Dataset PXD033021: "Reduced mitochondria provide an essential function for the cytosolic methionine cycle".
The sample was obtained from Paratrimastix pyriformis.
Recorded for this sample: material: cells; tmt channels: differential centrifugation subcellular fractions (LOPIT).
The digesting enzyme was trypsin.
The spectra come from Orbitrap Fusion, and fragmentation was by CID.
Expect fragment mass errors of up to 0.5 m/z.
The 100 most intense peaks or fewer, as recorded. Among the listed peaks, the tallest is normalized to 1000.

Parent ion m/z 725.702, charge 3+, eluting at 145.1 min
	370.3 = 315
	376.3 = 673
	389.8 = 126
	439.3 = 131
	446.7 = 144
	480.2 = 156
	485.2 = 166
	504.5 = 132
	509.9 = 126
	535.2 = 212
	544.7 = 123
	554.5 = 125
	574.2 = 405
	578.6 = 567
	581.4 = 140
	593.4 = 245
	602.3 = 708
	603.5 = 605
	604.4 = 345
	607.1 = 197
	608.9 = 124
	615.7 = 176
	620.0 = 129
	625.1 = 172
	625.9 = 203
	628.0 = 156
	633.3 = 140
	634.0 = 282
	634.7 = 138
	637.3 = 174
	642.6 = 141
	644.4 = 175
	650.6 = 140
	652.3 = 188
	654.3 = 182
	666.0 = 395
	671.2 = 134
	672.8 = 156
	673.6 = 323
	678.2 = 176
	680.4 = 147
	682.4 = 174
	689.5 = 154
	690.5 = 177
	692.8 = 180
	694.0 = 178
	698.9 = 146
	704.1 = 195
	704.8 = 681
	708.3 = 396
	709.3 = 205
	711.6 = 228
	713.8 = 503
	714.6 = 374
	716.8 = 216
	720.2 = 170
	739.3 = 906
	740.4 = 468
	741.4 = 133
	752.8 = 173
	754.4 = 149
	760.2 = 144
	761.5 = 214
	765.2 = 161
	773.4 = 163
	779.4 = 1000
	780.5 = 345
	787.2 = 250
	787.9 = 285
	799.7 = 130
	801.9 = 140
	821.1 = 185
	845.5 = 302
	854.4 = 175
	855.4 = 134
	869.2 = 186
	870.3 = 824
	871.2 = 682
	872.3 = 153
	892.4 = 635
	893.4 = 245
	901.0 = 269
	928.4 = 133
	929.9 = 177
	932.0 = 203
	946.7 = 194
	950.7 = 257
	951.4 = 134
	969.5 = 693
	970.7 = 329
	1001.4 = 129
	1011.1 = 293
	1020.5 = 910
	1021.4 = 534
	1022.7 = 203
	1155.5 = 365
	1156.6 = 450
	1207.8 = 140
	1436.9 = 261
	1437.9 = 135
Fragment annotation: y4 602.3 | y5 739.3 | y5 2+ 370.3 | y6 870.3 | y7 969.5 | y7 2+ 485.2 | y8 1155.5 | y8 2+ 578.6 | y9 2+ 642.6 | y10 2+ 698.9 | y14 2+ 929.9 | b2 480.2 | b3 593.4 | b5 779.4 | b6 892.4 | b7 1020.5 | b12 2+ 869.2 | b13 2+ 950.7 | b14 2+ 1001.4 | b9-H2O 2+ 644.4 | y5 M+1 740.4 | b5 M+1 780.5 | b6 M+1 893.4 | y7 M+1 970.7 | b7 M+1 1021.4
Peptide matches:
1) (+229.16)-SYLEGLQWVMHYYTR [0.99]
Modifications: a TMT 6/10/11-plex tag on the N-terminus | Explained intensity: 39%